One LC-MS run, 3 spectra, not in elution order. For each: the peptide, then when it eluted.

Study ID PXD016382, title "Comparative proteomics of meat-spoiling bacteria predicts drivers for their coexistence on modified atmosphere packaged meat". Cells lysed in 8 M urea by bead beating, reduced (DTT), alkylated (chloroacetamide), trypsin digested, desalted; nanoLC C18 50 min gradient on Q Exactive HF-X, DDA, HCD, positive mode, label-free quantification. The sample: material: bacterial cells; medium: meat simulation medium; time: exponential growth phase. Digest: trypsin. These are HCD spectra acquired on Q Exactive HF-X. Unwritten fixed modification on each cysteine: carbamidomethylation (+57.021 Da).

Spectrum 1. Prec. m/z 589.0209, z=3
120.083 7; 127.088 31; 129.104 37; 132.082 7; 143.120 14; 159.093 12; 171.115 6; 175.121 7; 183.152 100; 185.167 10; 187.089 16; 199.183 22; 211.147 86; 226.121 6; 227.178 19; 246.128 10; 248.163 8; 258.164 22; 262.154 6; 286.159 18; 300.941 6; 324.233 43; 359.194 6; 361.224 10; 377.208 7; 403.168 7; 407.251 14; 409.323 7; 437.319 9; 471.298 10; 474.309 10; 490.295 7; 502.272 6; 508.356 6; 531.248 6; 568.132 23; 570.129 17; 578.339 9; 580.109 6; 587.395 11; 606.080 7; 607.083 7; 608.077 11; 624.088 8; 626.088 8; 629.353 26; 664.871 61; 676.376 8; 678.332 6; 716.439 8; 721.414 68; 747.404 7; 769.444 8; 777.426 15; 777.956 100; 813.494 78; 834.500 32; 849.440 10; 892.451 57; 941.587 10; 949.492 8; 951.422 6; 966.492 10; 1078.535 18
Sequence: PLLLANSDKPELLVSR
Confidence: 99%
Peak assignments: [(175.121, "y1"), (183.152, "a2"), (199.183, "int LL-CO"), (211.147, "b2"), (227.178, "int LL"), (262.154, "y2"), (324.233, "b3"), (361.224, "y3"), (407.251, "y7^2"), (409.323, "a4"), (437.319, "b4"), (471.298, "y8^2"), (474.309, "y4"), (508.356, "b5"), (587.395, "y5"), (629.353, "y11^2"), (664.871, "y12^2"), (716.439, "y6"), (721.414, "y13^2"), (769.444, "y14-NH3^2"), (777.956, "y14^2"), (813.494, "y7"), (834.500, "y15^2"), (941.587, "y8")]
Eluted at 51.5 min

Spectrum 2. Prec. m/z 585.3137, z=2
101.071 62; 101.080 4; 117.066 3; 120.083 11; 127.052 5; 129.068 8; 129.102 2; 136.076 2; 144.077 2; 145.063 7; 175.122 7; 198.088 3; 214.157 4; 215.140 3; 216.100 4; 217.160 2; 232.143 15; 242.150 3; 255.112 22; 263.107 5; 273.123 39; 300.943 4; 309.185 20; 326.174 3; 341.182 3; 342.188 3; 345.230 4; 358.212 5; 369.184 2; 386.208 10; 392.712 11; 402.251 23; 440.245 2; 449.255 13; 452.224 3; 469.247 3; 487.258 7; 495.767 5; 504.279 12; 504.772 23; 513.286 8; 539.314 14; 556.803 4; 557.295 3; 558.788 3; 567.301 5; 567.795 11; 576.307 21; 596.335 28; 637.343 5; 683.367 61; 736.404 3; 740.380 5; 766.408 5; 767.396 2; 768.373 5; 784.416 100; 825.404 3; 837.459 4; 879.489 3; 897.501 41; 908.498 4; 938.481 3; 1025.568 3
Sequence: GSQLTSGHGIGR
Confidence: 99%
Peak assignments: [(101.071, "immonium Q"), (117.066, "a2"), (127.052, "b2-H2O"), (145.063, "b2"), (175.122, "y1"), (198.088, "int SQ-H2O"), (215.140, "int LT"), (216.100, "int SQ"), (232.143, "y2"), (255.112, "b3-H2O"), (273.123, "b3"), (342.188, "y7^2"), (345.230, "y3"), (358.212, "a4"), (369.184, "b4-NH3"), (386.208, "b4"), (392.712, "y8^2"), (402.251, "y4"), (440.245, "y9-H2O^2"), (449.255, "y9^2"), (469.247, "b5-H2O"), (487.258, "b5"), (504.279, "y10-H2O^2"), (504.772, "y10-NH3^2"), (513.286, "y10^2"), (539.314, "y5"), (556.803, "y11^2"), (576.307, "parent-H2O^2"), (596.335, "y6"), (683.367, "y7"), (740.380, "a8"), (766.408, "y8-H2O"), (767.396, "y8-NH3"), (768.373, "b8"), (784.416, "y8"), (825.404, "b9"), (879.489, "y9-H2O"), (897.501, "y9"), (938.481, "b10"), (1025.568, "y10")]
Eluted at 47.0 min

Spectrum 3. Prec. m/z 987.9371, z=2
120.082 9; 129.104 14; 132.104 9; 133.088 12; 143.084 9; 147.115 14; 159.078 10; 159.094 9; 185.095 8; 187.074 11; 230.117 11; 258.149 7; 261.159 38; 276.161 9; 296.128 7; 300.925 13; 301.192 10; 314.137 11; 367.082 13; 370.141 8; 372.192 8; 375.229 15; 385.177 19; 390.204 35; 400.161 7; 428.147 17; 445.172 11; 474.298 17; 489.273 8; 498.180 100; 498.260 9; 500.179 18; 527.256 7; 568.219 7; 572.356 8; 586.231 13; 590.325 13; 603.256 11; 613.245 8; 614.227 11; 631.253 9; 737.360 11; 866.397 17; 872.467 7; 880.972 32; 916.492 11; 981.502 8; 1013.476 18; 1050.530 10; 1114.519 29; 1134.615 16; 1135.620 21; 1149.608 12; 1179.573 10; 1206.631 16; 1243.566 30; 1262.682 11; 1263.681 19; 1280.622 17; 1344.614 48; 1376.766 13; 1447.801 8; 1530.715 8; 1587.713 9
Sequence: N(deam)ASNGWTETFEM(ox)TVEGGK
Confidence: 85%
Alternative assignments: NASN(deam)GWTETFEM(ox)TVEGGK (10%)
These differ only in where the modification sits.
Peak assignments (top candidate): [(120.082, "immonium F"), (129.104, "y1-H2O"), (147.115, "y1"), (159.078, "a2"), (159.094, "immonium W"), (187.074, "b2"), (261.159, "y3"), (370.141, "b4-H2O"), (372.192, "y4-H2O"), (390.204, "y4"), (428.147, "b5-NH3"), (445.172, "b5"), (489.273, "y5"), (590.325, "y6"), (603.256, "a6"), (613.245, "b6-H2O"), (614.227, "b6-NH3"), (631.253, "b6"), (737.360, "y7"), (866.397, "y8"), (1013.476, "y9"), (1050.530, "y10-CH4SO"), (1114.519, "y10"), (1179.573, "y11-CH4SO"), (1243.566, "y11"), (1280.622, "y12-CH4SO"), (1344.614, "y12"), (1530.715, "y13"), (1587.713, "y14")]
Eluted at 57.5 min